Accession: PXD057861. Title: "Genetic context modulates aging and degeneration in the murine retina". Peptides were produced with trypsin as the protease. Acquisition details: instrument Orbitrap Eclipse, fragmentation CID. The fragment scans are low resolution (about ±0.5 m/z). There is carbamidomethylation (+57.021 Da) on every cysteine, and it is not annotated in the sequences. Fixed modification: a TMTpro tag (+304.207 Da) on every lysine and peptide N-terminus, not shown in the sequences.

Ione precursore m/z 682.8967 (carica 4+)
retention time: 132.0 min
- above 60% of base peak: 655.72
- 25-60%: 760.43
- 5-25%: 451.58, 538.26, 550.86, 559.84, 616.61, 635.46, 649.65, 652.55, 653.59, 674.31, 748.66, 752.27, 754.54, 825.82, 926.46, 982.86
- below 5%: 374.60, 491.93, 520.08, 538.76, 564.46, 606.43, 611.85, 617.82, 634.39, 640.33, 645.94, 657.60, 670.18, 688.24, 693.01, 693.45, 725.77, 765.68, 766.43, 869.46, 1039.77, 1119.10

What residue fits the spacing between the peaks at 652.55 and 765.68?
The interval measures 113.13 and matches leucine or isoleucine (L/I), residue mass 113.08.

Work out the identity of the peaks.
{"451.58": "y1 +K", "652.55": "y3 +NS", "765.68": "y4 +L", "688.24": "b9^2", "752.27": "b10^2 +Q", "825.82": "b11^2 +F", "926.46": "b13^2 +SN", "982.86": "b14^2 +L", "635.46": "y3-NH3", "748.66": "y4-NH3"}

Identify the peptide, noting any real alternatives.
1) RPIVEQALYQFSNLLNSK (high, 99%)

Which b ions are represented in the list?
b9, b10, b11, b13 and b14.

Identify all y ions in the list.
y1, y3 and y4.

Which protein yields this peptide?
Plexin-B2 (Plxnb2, B2RXS4), residues 1313 to 1330 (not unique: other genes encoding it, 1).

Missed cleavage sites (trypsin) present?
No, none.